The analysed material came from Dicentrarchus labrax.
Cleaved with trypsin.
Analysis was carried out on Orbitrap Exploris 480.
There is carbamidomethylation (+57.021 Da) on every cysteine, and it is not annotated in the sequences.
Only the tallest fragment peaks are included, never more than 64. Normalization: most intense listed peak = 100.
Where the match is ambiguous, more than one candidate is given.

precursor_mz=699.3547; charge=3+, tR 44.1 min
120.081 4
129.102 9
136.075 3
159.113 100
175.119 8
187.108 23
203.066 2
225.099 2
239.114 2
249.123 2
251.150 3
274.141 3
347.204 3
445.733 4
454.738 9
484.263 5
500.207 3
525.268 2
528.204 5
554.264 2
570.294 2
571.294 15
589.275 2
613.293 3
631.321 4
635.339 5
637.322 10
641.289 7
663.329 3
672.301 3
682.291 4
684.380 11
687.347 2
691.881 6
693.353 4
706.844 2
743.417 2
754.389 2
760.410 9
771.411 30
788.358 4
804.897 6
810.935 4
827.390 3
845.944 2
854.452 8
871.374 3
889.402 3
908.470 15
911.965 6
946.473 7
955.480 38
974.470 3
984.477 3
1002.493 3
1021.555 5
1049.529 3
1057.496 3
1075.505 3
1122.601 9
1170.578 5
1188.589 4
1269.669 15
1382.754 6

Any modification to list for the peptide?
No.

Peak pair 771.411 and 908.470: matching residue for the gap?
The two peaks differ by 137.059; this matches histidine (H), residue mass 137.059.

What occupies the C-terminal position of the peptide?
R (arginine).

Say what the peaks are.
175.119,y1
347.204,y3
484.263,y4
571.294,y5
684.380,y6
771.411,y7
908.470,y8
454.738,y8 2+
1021.555,y9
1122.601,y10
1269.669,y11
635.339,y11 2+
1382.754,y12
691.881,y12 2+
760.410,y13 2+
810.935,y14 2+
854.452,y15 2+
911.965,y16 2+
955.480,y17 2+
637.322,y17 3+
187.108,b2
274.141,b3
827.390,b8
1075.505,b10
1188.589,b11
663.329,b12 2+
706.844,b13 2+
554.264,y5-NH3
754.389,y7-NH3
445.733,y8-H2O 2+
845.944,y15-NH3 2+
946.473,y17-H2O 2+
1057.496,b10-H2O
1170.578,b11-H2O
159.113,a2
693.353,prec-H2O 3+
203.066,SD internal
225.099,HS internal
239.114,TH internal
249.123,FT internal
251.150,HL internal
120.081,immonium F

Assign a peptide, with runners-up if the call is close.
#1 SVSDSTHLFTLHSISHATR (near certain)